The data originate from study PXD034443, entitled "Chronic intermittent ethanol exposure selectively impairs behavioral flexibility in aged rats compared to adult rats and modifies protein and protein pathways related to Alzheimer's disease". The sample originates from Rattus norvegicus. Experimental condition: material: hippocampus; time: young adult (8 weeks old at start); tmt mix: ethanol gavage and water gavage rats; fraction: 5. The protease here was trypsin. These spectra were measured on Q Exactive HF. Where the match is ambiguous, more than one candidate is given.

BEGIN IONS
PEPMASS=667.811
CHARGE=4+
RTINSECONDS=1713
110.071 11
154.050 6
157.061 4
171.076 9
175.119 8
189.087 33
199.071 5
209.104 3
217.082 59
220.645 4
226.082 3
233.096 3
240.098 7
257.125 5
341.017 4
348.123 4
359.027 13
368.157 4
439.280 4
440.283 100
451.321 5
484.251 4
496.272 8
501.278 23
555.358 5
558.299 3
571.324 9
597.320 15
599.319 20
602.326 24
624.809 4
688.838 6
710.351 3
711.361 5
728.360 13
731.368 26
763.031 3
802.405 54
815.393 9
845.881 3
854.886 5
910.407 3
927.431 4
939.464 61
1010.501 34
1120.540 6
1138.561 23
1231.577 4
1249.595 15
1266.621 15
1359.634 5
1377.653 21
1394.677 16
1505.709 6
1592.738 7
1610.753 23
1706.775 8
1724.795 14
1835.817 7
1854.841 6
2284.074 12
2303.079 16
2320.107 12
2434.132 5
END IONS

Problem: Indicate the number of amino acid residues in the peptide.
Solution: The peptide has 20 residues.

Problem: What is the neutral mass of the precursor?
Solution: 2667.215 Da = 4 × (m/z − 1.00728).

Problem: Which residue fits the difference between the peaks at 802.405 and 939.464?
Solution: The observed gap, 137.059, agrees with the residue mass of histidine (H), 137.059.

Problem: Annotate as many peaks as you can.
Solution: 110.071 = Imm-H | 175.119 = y_1 | 189.087 = internal-SE-CO | 199.071 = internal-SE-H2O | 209.104 = internal-AH | 217.082 = internal-SE | 257.125 = internal-QQ | 484.251 = y_4-NH3 | 501.278 = y_4 | 602.326 = y_5 | 624.809 = y_11-H2O^2 | 688.838 = y_12-H2O^2 | 731.368 = y_6 | 802.405 = y_7 | 815.393 = b_4 | 927.431 = y_16^2 | 939.464 = y_8 | 1010.501 = y_9 | 1120.540 = y_10-H2O | 1138.561 = y_10 | 1249.595 = y_11-NH3 | 1266.621 = y_11 | 1377.653 = y_12-NH3 | 1394.677 = y_12 | 1505.709 = y_13-H2O | 1592.738 = y_14-H2O | 1610.753 = y_14 | 1706.775 = y_15-H2O | 1724.795 = y_15 | 1835.817 = y_16-H2O

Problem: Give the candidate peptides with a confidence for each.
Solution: {"(+304.21)-SEMYENSEQQQAHAETPTQR": 0.99}

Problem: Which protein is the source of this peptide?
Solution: Reticulon-3 (Rtn3, Q6RJR6), residues 488 to 507.

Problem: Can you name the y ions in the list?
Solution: y1, y4, y5, y6, y7, y8, y9, y10, y11, y12, y14, y15 and y16.

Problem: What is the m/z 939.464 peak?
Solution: m/z 939.464 is assigned as y_8, that is, the last 8 residues (HAETPTQR), charge 1+.

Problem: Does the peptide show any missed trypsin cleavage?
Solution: Zero missed sites.